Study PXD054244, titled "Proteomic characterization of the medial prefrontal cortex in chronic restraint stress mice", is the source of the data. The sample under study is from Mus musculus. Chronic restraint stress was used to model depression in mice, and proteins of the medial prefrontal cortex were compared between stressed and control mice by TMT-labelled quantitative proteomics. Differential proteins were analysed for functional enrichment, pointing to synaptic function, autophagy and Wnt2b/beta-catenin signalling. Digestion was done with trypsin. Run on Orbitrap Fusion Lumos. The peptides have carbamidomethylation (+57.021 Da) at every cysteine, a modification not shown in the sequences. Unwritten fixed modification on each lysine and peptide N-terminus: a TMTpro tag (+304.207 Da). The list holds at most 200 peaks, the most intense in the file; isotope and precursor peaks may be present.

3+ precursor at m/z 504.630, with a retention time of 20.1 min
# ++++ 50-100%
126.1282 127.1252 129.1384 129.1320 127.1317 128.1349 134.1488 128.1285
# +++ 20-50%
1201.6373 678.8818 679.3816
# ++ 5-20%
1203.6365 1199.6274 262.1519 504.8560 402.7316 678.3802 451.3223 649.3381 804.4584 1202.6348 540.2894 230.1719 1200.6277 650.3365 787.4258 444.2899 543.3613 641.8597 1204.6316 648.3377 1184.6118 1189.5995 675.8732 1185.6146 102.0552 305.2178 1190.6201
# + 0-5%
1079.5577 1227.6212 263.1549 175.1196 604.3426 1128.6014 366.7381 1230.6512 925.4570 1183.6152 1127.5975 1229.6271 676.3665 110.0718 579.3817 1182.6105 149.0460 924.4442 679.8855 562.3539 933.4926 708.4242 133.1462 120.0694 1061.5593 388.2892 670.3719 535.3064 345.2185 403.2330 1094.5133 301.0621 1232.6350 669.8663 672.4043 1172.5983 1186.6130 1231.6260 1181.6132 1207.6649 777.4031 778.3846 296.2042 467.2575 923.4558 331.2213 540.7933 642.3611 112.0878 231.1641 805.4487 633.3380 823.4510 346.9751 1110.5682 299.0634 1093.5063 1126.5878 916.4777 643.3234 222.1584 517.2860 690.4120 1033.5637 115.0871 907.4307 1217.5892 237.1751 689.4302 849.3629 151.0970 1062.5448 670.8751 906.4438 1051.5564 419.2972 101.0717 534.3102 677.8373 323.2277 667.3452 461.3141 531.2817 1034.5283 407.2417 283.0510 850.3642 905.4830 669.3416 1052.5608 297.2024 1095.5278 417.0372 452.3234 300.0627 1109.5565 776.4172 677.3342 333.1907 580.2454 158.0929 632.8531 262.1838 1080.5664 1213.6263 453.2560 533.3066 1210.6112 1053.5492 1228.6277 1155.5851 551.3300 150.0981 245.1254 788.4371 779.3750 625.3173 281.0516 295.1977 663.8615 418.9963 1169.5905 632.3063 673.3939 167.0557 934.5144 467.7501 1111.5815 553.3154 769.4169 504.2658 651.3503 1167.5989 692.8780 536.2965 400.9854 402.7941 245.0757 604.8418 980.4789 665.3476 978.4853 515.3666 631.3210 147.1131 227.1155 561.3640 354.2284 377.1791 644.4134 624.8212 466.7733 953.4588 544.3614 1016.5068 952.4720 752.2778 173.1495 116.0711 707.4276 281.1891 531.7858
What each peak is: 451.32: y1 +K, 579.38: y2 +Q, 708.42: y3 +E, 823.45: y4 +D, 1051.56: y6 +VE, 461.31: b1 +R, 231.16: b1++, 689.43: b3 +VE, 345.22: b3++, 804.46: b4 +D, 402.73: b4++, 933.49: b5 +E, 467.26: b5++, 1061.56: b6 +Q, 531.28: b6++, 562.35: y2-NH3, 690.41: y3-H2O, 805.45: y4-H2O, 467.75: y5-H2O++, 1034.53: y6-NH3, 543.36: b2-NH3, 672.40: b3-NH3, 787.43: b4-NH3, 916.48: b5-NH3, 1033.56: a6, 101.07: immonium Q, 102.06: immonium E, 112.09: immonium R-NH3, 305.22: whole tag, 126.13: reporter ion, 127.13: reporter ion, 127.13: reporter ion, 128.13: reporter ion, 128.13: reporter ion, 129.13: reporter ion, 129.14: reporter ion, 133.15: reporter ion, 134.15: reporter ion, 403.23: b4++ isotope, 452.32: y1 isotope, 531.79: b6++ isotope, 544.36: b2-NH3 isotope, 1052.56: y6 isotope
Possible sequences:
1. RVEDEQK - 99%
PTMs: only the fixed ones; Formula: C52[13C]14H112N14[15N]4O21; Theoretical neutral mass: 1510.8601 Da; Matched intensity: 61%; Source protein: Ankyrin-2 (Ank2, Q8C8R3); Residues: 1743-1749; Taxon: Mus musculus; Neutral mass: 1510.868 Da